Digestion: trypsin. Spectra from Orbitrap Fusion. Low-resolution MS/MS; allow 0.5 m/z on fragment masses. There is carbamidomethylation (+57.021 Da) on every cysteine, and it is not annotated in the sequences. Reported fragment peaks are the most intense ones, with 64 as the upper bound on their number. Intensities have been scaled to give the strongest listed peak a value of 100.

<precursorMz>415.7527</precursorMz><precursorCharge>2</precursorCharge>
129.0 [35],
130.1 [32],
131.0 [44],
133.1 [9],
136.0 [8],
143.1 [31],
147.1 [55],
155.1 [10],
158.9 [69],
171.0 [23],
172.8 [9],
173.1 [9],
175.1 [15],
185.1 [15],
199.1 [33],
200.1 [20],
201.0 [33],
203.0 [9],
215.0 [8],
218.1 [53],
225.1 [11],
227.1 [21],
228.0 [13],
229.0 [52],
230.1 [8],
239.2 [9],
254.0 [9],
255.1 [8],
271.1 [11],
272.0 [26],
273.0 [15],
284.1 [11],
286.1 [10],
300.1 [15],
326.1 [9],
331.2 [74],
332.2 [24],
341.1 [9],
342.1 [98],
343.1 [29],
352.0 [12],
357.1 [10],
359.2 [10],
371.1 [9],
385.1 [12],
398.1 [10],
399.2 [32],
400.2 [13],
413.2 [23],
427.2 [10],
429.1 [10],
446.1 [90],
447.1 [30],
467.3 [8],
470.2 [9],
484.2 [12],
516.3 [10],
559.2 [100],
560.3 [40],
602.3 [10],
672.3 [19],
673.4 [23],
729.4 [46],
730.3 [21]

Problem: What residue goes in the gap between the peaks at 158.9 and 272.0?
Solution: Spacing 113.1 -> leucine or isoleucine (L/I), residue mass 113.1.

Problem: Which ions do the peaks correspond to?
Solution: 147.1 = y1; 218.1 = y2; 331.2 = y3; 446.1 = y4; 559.2 = y5; 672.3 = y6; 729.4 = y7; 158.9 = b2; 272.0 = b3; 385.1 = b4; 129.0 = y1-H2O; 429.1 = y4-NH3; 254.0 = b3-H2O; 131.0 = a2; 447.1 = y4 iso1; 560.3 = y5 iso1; 730.3 = y7 iso1

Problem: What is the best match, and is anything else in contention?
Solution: TGLIDLAK (very strong)

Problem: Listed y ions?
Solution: y1, y2, y3, y4, y5, y6 and y7.

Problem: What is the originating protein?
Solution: Bifunctional purine biosynthesis protein PurH (purH, Q116T4), residues 13 to 20.

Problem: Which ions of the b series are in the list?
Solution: b2, b3 and b4.